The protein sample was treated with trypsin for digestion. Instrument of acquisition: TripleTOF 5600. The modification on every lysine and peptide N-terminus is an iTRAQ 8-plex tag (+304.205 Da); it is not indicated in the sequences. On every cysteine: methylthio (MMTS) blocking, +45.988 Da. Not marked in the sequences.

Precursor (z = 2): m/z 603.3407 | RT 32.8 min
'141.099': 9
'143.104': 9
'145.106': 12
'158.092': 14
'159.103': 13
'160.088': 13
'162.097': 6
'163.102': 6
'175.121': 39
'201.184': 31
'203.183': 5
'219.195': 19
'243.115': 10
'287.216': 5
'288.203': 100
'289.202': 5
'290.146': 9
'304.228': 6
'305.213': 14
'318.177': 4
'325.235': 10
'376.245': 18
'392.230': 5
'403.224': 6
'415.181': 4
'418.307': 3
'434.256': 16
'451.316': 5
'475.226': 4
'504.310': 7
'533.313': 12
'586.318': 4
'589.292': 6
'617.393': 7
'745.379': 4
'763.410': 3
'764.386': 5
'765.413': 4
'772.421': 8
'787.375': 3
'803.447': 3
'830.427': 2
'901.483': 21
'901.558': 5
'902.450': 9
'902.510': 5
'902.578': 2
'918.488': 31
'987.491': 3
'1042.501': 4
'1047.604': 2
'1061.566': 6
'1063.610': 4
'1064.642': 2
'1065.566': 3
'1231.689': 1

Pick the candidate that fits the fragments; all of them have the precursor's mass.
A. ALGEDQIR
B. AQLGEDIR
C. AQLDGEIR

Choice B, AQLGEDIR. Number of matched b and y ions: 5 for A, 10 for B and 8 for C.

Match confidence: 99%
Peak identities: 175.121 is y1; 288.203 is y2; 403.224 is y3; 589.292 is y5; 830.427 is y7; 376.245 is b1; 504.310 is b2; 617.393 is b3; 803.447 is b5; 918.488 is b6; 158.092 is y1-NH3; 415.181 is int(LGED); 305.213 is tag ion